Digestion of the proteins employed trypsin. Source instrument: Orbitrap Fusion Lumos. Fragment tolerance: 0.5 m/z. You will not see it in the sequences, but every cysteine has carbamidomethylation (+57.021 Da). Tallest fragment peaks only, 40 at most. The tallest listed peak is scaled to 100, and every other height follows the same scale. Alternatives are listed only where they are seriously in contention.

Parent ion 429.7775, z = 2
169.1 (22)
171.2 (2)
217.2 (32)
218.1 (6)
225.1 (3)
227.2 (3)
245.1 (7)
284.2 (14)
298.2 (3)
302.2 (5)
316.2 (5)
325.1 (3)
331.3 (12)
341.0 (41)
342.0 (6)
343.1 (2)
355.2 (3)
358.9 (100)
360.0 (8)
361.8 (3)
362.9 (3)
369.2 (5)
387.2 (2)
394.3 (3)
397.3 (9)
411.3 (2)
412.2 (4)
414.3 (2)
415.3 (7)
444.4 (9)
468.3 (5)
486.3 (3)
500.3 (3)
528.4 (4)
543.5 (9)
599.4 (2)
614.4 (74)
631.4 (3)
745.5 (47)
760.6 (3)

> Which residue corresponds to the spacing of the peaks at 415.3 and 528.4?
Gap of 113.1 observed, consistent with residue mass 113.1 for leucine or isoleucine (L/I).

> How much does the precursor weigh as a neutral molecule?
(m/z − 1.00728) × 2 = 857.540 Da.

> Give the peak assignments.
218.1 (y2), 331.3 (y3), 444.4 (y4), 543.5 (y5), 614.4 (y6), 745.5 (y7), 245.1 (b2), 316.2 (b3), 415.3 (b4), 528.4 (b5), 227.2 (b2-H2O), 298.2 (b3-H2O), 397.3 (b4-H2O), 217.2 (a2), 387.2 (a4), 500.3 (a5)

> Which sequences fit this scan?
IMAVLLAK - almost certain

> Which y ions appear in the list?
y2, y3, y4, y5, y6 and y7.

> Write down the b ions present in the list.
b2, b3, b4 and b5.

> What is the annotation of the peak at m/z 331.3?
m/z 331.3 corresponds to y3, i.e. the last 3 residues (LAK), charge 1+.

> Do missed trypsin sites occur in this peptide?
No site was missed.